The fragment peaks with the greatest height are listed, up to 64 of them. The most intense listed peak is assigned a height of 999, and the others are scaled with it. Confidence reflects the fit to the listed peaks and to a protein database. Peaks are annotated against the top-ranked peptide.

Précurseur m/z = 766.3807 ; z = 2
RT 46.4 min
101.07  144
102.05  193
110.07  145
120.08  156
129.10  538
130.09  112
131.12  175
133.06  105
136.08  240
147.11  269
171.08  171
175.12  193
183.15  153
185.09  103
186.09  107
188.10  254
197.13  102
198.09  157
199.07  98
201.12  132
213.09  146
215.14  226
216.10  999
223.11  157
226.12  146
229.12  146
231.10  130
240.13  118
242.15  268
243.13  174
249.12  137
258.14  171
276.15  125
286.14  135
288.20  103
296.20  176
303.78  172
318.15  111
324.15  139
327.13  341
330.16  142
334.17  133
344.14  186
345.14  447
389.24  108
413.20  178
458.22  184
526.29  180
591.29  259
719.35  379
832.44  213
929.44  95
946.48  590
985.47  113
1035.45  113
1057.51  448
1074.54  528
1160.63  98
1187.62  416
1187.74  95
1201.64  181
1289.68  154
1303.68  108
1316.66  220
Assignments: y1 (147.11); y2 (276.15); y3 (389.24); y5 (591.29); y6 (719.35); y7 (832.44); y8 (946.48); y9 (1074.54); y10 (1187.62); y11 (1316.66); b2 (216.10); b3 (345.14); b4 (458.22); y1-H2O (129.10); y1-NH3 (130.09); y2-H2O (258.14); y9-NH3 (1057.51); b2-H2O (198.09); b2-NH3 (199.07); b3-H2O (327.13); a2 (188.10); internal-DL-CO (201.12); internal-TE-H2O (213.09); internal-EI-CO (215.14); internal-DL (229.12); internal-TE (231.10); internal-IQ (242.15); internal-EI (243.13); immonium Q (101.07); immonium E (102.05)
Likeliest peptide: NTEIQNLQSDLEK
P(correct): 0.99
Modifications: none | Molecular formula: C63H106N18O26 | Calculated mass: 1530.7526 Da | Matched intensity: 64% | Cleavages seen: 10 of 12 | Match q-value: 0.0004 | Source protein: Epidermal growth factor receptor substrate 15-like 1 isoform X1 (LOC116308367, A0A6P8J4M2) | Precursor neutral mass: 1530.747 Da | Order taken from the database: N1-T2, S9-D10

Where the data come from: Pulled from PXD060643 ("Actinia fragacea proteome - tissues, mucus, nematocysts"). Taxonomy: Actinia fragacea. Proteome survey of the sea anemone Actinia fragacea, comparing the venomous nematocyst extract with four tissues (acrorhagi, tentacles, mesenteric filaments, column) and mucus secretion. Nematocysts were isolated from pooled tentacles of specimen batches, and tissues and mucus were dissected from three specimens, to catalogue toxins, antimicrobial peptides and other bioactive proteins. Experimental condition: extract: SDT buffer protein extract, trypsin digest. Protease used: trypsin. Which instrument and fragmentation? Q Exactive HF and HCD.